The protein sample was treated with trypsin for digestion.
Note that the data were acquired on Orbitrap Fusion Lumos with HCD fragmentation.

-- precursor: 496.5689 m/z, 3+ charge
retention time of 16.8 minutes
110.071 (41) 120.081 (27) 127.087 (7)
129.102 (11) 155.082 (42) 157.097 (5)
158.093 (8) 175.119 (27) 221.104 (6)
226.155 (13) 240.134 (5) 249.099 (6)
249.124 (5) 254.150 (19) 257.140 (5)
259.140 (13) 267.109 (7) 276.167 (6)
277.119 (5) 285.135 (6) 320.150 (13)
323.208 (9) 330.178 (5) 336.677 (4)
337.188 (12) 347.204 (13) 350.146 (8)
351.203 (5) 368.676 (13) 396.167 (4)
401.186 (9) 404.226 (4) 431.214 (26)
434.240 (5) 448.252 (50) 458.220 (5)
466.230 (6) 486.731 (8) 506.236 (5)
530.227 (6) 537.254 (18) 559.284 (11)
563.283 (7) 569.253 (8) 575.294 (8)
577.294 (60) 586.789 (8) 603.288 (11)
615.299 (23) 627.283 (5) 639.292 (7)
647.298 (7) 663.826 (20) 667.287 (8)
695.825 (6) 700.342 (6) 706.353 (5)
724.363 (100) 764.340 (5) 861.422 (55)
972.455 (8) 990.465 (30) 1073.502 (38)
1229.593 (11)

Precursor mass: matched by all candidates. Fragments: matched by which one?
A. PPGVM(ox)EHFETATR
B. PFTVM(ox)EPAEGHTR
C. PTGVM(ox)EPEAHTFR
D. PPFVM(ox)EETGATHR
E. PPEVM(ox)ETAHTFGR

A
Ion matches (b and y): 15 for A, 3 for B, 2 for C, 3 for D and 3 for E.

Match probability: 99%
Peak assignments: {"175.119": "y1", "276.167": "y2", "347.204": "y3", "448.252": "y4", "577.294": "y5", "724.363": "y6", "861.422": "y7", "431.214": "y7(2+)", "990.465": "y8", "569.253": "y9(2+)", "647.298": "y11(2+)", "695.825": "y12(2+)", "351.203": "b4", "627.283": "b6", "764.340": "b7", "158.093": "y1-NH3", "259.140": "y2-NH3", "330.178": "y3-NH3", "559.284": "y5-H2O", "706.353": "y6-H2O", "972.455": "y8-H2O", "486.731": "y8-H2O(2+)", "1073.502": "y9-CH4SO", "537.254": "y9-CH4SO(2+)", "1229.593": "y11-CH4SO", "615.299": "y11-CH4SO(2+)", "663.826": "y12-CH4SO(2+)", "434.240": "b5-CH4SO", "563.283": "b6-CH4SO", "700.342": "b7-CH4SO", "323.208": "a4", "127.087": "PG-CO internal", "129.102": "GV-CO internal", "155.082": "PG internal", "157.097": "GV internal", "249.099": "EH-H2O internal", "249.124": "FE-CO internal", "254.150": "PGV internal", "257.140": "HF-CO internal", "267.109": "EH internal", "277.119": "FE internal", "285.135": "HF internal", "401.186": "PGVM(ox) internal", "530.227": "PGVM(ox)E internal", "667.287": "PGVM(ox)EH internal", "110.071": "immonium H", "120.081": "immonium F"}